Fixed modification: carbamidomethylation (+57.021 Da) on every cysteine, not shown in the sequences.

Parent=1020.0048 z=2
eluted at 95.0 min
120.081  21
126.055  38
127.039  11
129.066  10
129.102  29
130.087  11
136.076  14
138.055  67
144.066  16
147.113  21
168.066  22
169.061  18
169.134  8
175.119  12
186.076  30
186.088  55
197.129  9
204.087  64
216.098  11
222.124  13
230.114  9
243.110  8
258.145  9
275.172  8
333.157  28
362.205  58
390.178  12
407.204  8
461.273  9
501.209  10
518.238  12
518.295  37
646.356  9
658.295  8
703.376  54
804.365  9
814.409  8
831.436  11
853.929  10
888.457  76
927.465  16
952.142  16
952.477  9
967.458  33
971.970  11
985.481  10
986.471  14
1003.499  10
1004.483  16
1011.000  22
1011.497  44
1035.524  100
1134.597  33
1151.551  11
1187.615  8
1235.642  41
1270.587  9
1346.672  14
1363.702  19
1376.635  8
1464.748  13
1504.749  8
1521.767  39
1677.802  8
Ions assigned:
- 120.081: immonium F
- 129.102: y_1-H2O
- 130.087: y_1-NH3
- 147.113: y_1
- 169.061: b_2-NH3
- 186.088: b_2
- 216.098: int. SQ
- 230.114: int. TQ
- 243.110: int. GQG
- 258.145: y_2-NH3
- 275.172: y_2
- 333.157: b_3
- 362.205: y_3
- 390.178: b_4
- 461.273: y_4
- 501.209: b_5-NH3
- 518.238: b_5
- 518.295: y_5
- 646.356: y_6
- 658.295: b_7-H2O
- 703.376: y_7
- 804.365: b_8
- 814.409: y_8-NH3
- 831.436: y_8
- 853.929: y_17++
- 888.457: y_9
- 927.465: y_18++
- 986.471: b_10-H2O
- 1004.483: b_10
- 1011.000: precursor-H2O++
- 1011.497: precursor-NH3++
- 1035.524: y_10
- 1134.597: y_11
- 1151.551: b_11
- 1235.642: y_12
- 1346.672: y_13-NH3
- 1363.702: y_13
- 1376.635: b_14-NH3
- 1464.748: y_14
- 1504.749: y_15-NH3
- 1521.767: y_15
- 1677.802: b_17
Rank 1: GQFGQGTQTVFGQGQGVSQK 99%
Theoretical neutral mass: 2037.9868 Da | Precursor mass error: +4.0 ppm | Intensity explained: 69% | Bond coverage: 18 of 19 | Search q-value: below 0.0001

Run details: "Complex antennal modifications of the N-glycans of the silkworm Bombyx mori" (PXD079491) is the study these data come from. Species: Bombyx mori. The study characterises the N-glycome and N-glycoproteome of the silkworm Bombyx mori larvae and pupae, including virus-susceptible and virus-resistant strains, and finds glucuronylated and phosphorylcholine-modified glycans. The deposited run is a HILIC-enriched tryptic glycopeptide sample used to identify which proteins carry these glycans. Recorded for this sample: extract: HILIC glycopeptide enrichment, trypsin in-solution digest. Protein cleavage by trypsin. Spectra from Q Exactive HF, fragmentation method HCD.